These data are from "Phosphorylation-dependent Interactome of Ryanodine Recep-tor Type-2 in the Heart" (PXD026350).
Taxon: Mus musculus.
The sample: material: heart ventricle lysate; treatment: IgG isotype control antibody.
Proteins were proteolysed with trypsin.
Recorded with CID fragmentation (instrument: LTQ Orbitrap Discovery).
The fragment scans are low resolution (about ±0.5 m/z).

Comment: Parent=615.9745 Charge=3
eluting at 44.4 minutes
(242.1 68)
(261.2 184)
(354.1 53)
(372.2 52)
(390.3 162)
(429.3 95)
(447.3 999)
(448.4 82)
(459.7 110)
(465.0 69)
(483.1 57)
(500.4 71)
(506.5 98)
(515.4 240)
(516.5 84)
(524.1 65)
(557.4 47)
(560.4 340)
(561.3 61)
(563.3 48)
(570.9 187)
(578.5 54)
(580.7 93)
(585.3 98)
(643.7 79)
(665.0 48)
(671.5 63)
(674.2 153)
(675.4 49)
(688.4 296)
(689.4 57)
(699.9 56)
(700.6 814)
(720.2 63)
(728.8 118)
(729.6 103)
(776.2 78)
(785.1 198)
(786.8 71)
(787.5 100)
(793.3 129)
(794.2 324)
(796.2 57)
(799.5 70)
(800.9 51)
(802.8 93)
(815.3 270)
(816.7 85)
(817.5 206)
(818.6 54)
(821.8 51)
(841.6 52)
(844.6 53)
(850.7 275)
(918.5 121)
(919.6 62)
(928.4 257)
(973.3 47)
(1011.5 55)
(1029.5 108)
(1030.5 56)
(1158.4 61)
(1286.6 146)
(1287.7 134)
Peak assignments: 261.2 is y3 | 390.3 is y4 | 447.3 is y5 | 560.4 is y6 | 688.4 is y7 | 817.5 is y8 | 918.5 is y9 | 459.7 is y9^2 | 674.2 is y13^2 | 802.8 is y15^2 | 242.1 is b2 | 500.4 is b4 | 815.3 is b7 | 928.4 is b8 | 465.0 is b8^2 | 1029.5 is b9 | 515.4 is b9^2 | 1158.4 is b10 | 1286.6 is b11 | 728.8 is b13^2 | 793.3 is b14^2 | 850.7 is b16^2 | 372.2 is y4-H2O | 429.3 is y5-H2O | 799.5 is y8-H2O | 665.0 is y13-H2O^2 | 354.1 is b3-NH3 | 1011.5 is b9-H2O | 506.5 is b9-H2O^2 | 570.9 is b10-H2O^2 | 841.6 is b16-H2O^2 | 585.3 is a5 | 787.5 is a7 | 700.6 is b12^2 or b6 | 448.4 is y5 isotope | 561.3 is y6 isotope | 689.4 is y7 isotope | 818.6 is y8 isotope | 919.6 is y9 isotope | 1030.5 is b9 isotope | 1287.7 is b11 isotope
Assignment: LQEEISDLTEQLGEGGK [99%]
Mods: none
Monoisotopic mass: 1844.9004 Da
Share of listed intensity explained: 78%
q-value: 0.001
Protein match: Myosin-6 (Myh6, Q02566)
Protein positions: 1507-1523
Taxon: Mus musculus
Observed mass: 1844.902 Da
Termini: one end was not made by the enzyme
Order not fixed by the main ion series: L1-Q2, I5-D7